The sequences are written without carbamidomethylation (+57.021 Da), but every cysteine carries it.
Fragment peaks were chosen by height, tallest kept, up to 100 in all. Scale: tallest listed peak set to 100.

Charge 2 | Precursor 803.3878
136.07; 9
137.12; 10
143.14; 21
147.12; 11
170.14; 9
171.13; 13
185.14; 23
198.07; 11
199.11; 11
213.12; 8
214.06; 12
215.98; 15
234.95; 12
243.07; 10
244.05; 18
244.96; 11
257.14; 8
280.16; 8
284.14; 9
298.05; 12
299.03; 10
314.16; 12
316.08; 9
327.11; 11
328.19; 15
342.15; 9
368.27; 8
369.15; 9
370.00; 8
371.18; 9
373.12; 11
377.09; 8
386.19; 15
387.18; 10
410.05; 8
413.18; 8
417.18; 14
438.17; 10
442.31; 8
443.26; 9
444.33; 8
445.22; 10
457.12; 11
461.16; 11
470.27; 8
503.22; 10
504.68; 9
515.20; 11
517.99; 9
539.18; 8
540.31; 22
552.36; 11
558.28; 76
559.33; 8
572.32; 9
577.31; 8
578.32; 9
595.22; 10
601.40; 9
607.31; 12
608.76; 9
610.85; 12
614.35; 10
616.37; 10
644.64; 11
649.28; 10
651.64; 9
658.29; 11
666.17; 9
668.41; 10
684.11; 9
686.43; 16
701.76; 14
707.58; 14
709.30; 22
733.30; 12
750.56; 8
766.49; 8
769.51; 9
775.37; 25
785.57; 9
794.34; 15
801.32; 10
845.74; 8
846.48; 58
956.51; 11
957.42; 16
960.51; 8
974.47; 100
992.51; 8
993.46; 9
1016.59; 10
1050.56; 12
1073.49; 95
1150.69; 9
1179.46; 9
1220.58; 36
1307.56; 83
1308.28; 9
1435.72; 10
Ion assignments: 185.14: y1 | 314.16: y2 | 461.16: y3 | 558.28: y4 | 686.43: y5 | 846.48: y6 | 974.47: y7 | 1073.49: y8 | 1220.58: y9 | 610.85: y9 2+ | 1307.56: y10 | 1435.72: y11 | 171.13: b2 | 386.19: b4 | 443.26: y3-H2O | 540.31: y4-H2O | 957.42: y7-NH3 | 368.27: b4-H2O | 369.15: b4-NH3 | 515.20: b5-H2O | 614.35: b6-H2O | 143.14: a2 | 794.34: parent-H2O 2+ | 559.33: y4 isotope
Best match: GLQSFVQCQPFER(+10), 99%
Calculated mass: 1604.7645 Da
Cleavages seen: 11 of 12
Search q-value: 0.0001
Protein's organism: Homo sapiens
Neutral mass: 1604.761 Da

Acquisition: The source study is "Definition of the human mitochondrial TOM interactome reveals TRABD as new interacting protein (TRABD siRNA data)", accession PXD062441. The sample material stems from Homo sapiens. Sample conditions: strain: HEK293 Flp-In T-REx; material: whole cell lysate; medium: SILAC DMEM high glucose with 10% dialyzed FBS; time: 72 h after siRNA transfection; silac mix: TRABD siRNA versus non-targeting siRNA. Protease for the digest: trypsin. Instrument: Orbitrap Ascend; fragmentation: HCD. Fragment masses are of low resolution, good to about 0.5 m/z.